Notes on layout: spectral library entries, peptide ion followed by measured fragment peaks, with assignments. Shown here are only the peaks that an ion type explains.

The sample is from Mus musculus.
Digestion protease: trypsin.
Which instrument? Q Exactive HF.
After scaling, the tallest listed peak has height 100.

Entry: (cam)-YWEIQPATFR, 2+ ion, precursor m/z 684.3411
961.51	100.0 <y8>
193.10	89.3 <a1>
591.32	71.8 <y5>
832.47	60.4 <y7>
379.18	55.3 <a2>
1147.59	32.1 <y9>
719.38	28.8 <y6>
159.09	22.4 <W immonium>
536.21	21.8 <b3>
407.17	21.2 <b2>
702.36	18.6 <y6-NH3>
574.30	16.9 <y9++>
175.12	15.8 <y1>
136.08	12.5 <Y immonium>
943.50	11.9 <y8-H2O>
120.08	10.2 <F immonium>
701.37	7.7 <y6-H2O>
316.13	6.3 <int WE>
242.15	6.1 <int IQ>
101.07	4.8 <Q immonium>
270.15	4.7 <int PAT>
322.19	3.6 <y2>
169.10	3.4 <int PA>
423.24	3.2 <y3>
406.21	2.9 <y3-NH3>
Probability: 85%

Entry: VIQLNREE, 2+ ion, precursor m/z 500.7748
86.10	100.0 <L/I immonium>
185.16	93.8 <a2>
788.39	64.3 <y6>
660.33	52.0 <y5>
770.38	47.5 <y6-H2O>
72.08	37.8 <V immonium>
771.36	28.0 <y6-NH3>
101.07	23.9 <Q immonium>
547.25	21.7 <y4>
213.16	17.6 <b2>
84.04	16.9 <E-H2O immonium>
433.21	7.6 <y3>
102.06	5.7 <E immonium>
341.22	5.6 <b3>
242.15	4.9 <int IQ>
901.47	3.8 <y7>
530.22	3.4 <y4-NH3>
416.18	2.7 <y3-NH3>
148.06	2.1 <y1>
Probability: 99%